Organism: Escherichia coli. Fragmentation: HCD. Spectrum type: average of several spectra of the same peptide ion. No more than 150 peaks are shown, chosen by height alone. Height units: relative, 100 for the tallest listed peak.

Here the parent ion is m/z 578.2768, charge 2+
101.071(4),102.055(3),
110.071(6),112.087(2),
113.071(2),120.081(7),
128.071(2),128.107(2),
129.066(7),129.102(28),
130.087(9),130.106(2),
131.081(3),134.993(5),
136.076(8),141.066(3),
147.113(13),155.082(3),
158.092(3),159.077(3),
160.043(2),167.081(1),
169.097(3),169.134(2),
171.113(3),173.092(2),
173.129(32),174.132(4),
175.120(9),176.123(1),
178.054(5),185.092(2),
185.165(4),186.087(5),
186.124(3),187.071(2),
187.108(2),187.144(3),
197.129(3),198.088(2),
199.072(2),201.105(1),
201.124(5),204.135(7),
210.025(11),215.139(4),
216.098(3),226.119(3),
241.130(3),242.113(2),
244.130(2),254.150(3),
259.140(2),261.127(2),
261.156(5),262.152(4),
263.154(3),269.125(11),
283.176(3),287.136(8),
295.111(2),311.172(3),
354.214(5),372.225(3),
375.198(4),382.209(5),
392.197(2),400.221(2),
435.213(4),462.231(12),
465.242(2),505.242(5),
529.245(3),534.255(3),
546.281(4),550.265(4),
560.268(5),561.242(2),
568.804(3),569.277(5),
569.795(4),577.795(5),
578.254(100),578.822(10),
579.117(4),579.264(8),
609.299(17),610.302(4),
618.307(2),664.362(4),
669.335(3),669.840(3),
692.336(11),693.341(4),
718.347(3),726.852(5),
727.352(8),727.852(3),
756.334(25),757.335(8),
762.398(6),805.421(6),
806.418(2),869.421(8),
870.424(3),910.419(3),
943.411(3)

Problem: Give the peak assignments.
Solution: 147.113 y1+ +K, 261.156 y2+ +N, 375.198 y3+ +N, 462.231 y4+ +S, 609.299 y5+ +F, 756.334 y6+ +M(ox), 869.421 y7+ +I, 435.213 y7++, 129.066 b2+ +AG, 186.087 b3+ +G, 287.136 b4+ +T, 400.221 b5+ +I, 129.102 y1-H2O+, 130.087 y1-NH3+, 244.130 y2-NH3+, 692.336 y6-CH4SO+, 805.421 y7-CH4SO+, 505.242 y9-H2O++, 269.125 b4-H2O+, 382.209 b5-H2O+, 529.245 b6-H2O+, 101.071 a2+, 158.092 a3+, 259.140 a4+, 372.225 a5+, 546.281 parent-CH4SO++, 569.277 parent-H2O++, 198.088 int GGT-H2O, 216.098 int GGT, 120.081 F immonium, 130.106 y1-H2O+ M+1, 610.302 y5+ M+1, 693.341 y6-CH4SO+ M+1, 757.335 y6+ M+1, 806.418 y7-CH4SO+ M+1, 870.424 y7+ M+1

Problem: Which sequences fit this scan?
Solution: AGGTIM(ox)FSNNK [secure, 99%]

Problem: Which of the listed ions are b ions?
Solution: b2, b3, b4 and b5.

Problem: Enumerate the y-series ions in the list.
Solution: y1, y2, y3, y4, y5, y6 and y7.

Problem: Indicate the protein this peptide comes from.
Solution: Ribosomal RNA large subunit methyltransferase K/L (rlmL, P75864), residues 648 to 658.